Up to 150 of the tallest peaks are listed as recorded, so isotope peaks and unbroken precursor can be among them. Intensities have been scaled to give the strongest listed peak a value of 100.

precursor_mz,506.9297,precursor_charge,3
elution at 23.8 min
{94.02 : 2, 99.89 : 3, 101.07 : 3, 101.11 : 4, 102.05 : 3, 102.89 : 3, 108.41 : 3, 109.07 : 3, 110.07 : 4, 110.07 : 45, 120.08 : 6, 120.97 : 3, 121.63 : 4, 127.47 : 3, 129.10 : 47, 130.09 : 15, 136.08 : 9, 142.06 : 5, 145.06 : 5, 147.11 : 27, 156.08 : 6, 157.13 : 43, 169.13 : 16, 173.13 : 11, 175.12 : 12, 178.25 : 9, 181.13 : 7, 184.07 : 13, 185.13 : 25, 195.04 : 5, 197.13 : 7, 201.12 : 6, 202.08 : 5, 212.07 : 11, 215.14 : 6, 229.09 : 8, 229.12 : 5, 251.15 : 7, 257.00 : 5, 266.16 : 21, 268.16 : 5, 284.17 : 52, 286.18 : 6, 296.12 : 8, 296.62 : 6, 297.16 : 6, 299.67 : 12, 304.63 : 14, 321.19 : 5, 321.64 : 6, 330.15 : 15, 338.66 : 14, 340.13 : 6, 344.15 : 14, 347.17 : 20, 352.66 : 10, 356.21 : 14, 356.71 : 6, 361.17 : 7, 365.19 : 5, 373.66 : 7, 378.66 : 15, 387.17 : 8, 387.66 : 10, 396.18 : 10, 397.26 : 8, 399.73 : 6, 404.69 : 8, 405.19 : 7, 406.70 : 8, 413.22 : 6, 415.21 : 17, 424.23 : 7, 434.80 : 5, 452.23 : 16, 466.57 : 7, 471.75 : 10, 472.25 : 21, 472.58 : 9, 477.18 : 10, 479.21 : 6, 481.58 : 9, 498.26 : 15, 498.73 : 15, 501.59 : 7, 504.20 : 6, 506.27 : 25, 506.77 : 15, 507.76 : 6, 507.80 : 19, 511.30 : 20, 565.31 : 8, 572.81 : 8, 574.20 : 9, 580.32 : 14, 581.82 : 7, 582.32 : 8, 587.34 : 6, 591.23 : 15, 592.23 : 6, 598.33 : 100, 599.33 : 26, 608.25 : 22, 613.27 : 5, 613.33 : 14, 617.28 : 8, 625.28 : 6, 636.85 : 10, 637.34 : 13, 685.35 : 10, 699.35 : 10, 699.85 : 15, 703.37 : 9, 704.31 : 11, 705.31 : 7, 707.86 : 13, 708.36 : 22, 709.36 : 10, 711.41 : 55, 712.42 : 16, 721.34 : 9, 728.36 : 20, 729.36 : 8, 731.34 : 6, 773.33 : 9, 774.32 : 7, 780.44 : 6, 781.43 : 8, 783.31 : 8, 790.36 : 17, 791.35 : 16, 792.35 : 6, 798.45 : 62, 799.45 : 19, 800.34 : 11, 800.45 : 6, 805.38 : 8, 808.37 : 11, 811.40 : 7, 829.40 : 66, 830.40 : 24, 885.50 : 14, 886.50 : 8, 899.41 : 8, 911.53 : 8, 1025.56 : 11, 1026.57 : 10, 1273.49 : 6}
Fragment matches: 147.11 -> y1+, 284.17 -> y2+, 397.26 -> y3+, 511.30 -> y4+, 598.33 -> y5+, 299.67 -> y5++, 711.41 -> y6+, 356.21 -> y6++, 798.45 -> y7+, 399.73 -> y7++, 911.53 -> y8+, 581.82 -> y10++, 229.09 -> b2+, 608.25 -> b5+, 304.63 -> b5++, 721.34 -> b6+, 361.17 -> b6++, 808.37 -> b7+, 404.69 -> b7++, 129.10 -> y1-H2O+, 130.09 -> y1-NH3+, 266.16 -> y2-H2O+, 580.32 -> y5-H2O+, 780.44 -> y7-H2O+, 572.81 -> y10-H2O++, 636.85 -> y11-H2O++, 637.34 -> y11-NH3++, 212.07 -> b2-NH3+, 340.13 -> b3-NH3+, 477.18 -> b4-NH3+, 591.23 -> b5-NH3+, 296.12 -> b5-NH3++, 704.31 -> b6-NH3+, 352.66 -> b6-NH3++, 790.36 -> b7-H2O+, 396.18 -> b7-NH3++, 452.23 -> b8-H2O++, 173.13 -> internal-LS-CO, 184.07 -> internal-SN-H2O, 201.12 -> internal-LS, 202.08 -> internal-SN, 251.15 -> internal-LH, 365.19 -> internal-HNL, 101.07 -> imm. Q, 101.11 -> imm. K, 110.07 -> imm. H, 296.62 -> b5-NH3++ iso1, 356.71 -> y6++ iso1, 405.19 -> b7++ iso1, 582.32 -> y10++ iso1, 592.23 -> b5-NH3+ iso1, 599.33 -> y5+ iso1, 705.31 -> b6-NH3+ iso1, 712.42 -> y6+ iso1, 799.45 -> y7+ iso1, 800.45 -> y7+ iso2
Best hit: NNQHNLSLSNLHK
Confidence: 99%
Competing matches: none found
Chemical formula: C63H103N23O21 | Calculated monoisotopic mass: 1517.7699 Da | Precursor mass error: -1.7 ppm | Intensity explained: 49% | Cleavages seen: 10 of 12

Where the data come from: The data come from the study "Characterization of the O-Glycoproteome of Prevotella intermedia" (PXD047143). organism=Prevotella intermedia ATCC 25611 = DSM 20706. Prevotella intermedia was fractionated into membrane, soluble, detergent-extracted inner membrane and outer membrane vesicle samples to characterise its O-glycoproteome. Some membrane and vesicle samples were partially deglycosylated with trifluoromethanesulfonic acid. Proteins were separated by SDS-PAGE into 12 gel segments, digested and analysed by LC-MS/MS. Conditions of this sample: strain: ATCC 25611. Cleaved with trypsin. The spectra were recorded on Orbitrap Fusion Lumos.